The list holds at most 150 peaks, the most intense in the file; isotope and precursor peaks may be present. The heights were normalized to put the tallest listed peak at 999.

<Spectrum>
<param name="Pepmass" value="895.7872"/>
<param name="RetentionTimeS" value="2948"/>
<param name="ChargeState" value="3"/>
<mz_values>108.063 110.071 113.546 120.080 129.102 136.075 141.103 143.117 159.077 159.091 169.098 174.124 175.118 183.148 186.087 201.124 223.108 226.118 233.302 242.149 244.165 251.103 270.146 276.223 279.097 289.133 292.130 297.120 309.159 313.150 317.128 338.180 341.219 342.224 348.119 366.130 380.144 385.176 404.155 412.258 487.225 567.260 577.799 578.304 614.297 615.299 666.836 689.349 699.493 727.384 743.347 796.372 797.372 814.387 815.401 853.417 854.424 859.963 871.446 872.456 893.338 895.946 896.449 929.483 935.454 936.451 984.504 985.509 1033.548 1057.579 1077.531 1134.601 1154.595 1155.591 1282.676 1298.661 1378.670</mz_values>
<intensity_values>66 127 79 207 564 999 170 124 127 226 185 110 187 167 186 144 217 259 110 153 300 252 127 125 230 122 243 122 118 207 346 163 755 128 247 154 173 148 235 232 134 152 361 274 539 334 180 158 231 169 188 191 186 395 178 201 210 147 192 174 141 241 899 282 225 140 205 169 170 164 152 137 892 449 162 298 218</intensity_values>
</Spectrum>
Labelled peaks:
  244.165 y2 +PK
  341.219 y3 +P
  412.258 y4 +A
  929.483 y10
  1154.595 y13 +PGA
  577.799 y13^2+
  1282.676 y15 +GA
  317.128 b2 +[Carbamidomethyl]-VC[Carbamidomethyl]
  404.155 b3 +S
  614.297 b5 +PI
  727.384 b6 +I
  871.446 b8 +SG
  984.504 b9 +L
  853.417 b8-18
  129.102 a1
  289.133 a2
  141.103 int AP-28
  169.098 int AP
  186.087 int QG
  201.124 int IS
  226.118 int GAP
  292.130 int YQ
  120.080 immonium F
  136.075 immonium Y
  342.224 y3 iso1
  578.304 y13^2+ iso1
  615.299 b5 iso1
  854.424 b8-18 iso1
  872.456 b8 iso1
  985.509 b9 iso1
  1155.591 y13 iso1
Shortlist:
1) [Carbamidomethyl]-VC[Carbamidomethyl]SPIISGLYQGAGAPGAGGFGAQAPPK | 40%
2) anything else | 60%
Measured neutral mass: 2684.340 Da

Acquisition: The sample was sourced from Mus musculus. Conditions of this sample: material: keratinocytes; genotype: Cre-inducible TurboID-MAP3K1 transgenic. Enzyme: trypsin. How were the spectra acquired? On Orbitrap Eclipse, using HCD.